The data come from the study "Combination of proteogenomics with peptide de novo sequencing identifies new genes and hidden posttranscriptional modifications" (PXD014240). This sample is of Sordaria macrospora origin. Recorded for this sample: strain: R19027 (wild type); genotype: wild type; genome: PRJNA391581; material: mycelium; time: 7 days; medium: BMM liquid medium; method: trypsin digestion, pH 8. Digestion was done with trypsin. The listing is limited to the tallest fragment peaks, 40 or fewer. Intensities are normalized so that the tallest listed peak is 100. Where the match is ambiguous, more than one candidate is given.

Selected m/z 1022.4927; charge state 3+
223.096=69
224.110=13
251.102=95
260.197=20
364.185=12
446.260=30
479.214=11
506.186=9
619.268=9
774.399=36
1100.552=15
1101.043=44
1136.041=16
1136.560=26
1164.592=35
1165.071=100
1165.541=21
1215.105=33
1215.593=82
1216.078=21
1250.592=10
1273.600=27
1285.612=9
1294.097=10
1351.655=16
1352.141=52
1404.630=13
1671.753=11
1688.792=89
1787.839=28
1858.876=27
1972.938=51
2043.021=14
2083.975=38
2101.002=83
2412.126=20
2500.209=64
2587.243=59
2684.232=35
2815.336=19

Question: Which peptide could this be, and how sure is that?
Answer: SYIDSATGAVQNAVGNIMGNRGDQAEGELK
Estimated probability: 99%
Lower-ranked matches: none in contention

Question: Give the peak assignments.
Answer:
- 251.102: b(2)
- 260.197: y(2)
- 364.185: b(3)
- 446.260: y(4)
- 479.214: b(4)
- 619.268: b(6)-H2O
- 774.399: y(7)
- 1100.552: y(21)^2+
- 1136.041: y(22)^2+
- 1164.592: y(23)^2+
- 1215.105: y(24)^2+
- 1250.592: y(25)^2+
- 1273.600: y(12)
- 1285.612: y(26)-NH3^2+
- 1351.655: y(27)^2+
- 1404.630: y(13)
- 1671.753: y(16)-NH3
- 1688.792: y(16)
- 1787.839: y(17)
- 1858.876: y(18)
- 1972.938: y(19)
- 2083.975: y(20)-NH3
- 2101.002: y(20)
- 2412.126: y(24)-NH3
- 2500.209: y(25)
- 2587.243: y(26)
- 2684.232: y(27)-H2O
- 2815.336: y(28)